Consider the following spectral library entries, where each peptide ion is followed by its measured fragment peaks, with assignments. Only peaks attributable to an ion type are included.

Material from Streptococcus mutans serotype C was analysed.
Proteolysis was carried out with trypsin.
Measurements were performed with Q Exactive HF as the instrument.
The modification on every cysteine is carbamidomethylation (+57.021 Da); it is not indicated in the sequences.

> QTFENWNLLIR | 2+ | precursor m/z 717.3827
1204.640  42% [y9]
1057.574  15% [y8]
928.535  40% [y7]
814.492  27% [y6]
708.377  14% [prec-H2O++]
628.418  10% [y5]
401.287  12% [y3]
288.203  9% [y2]
212.103  13% [b2-H2O]
175.119  33% [y1]
120.081  100% [Imm-F]
101.071  8% [a1]
Posterior probability: 99%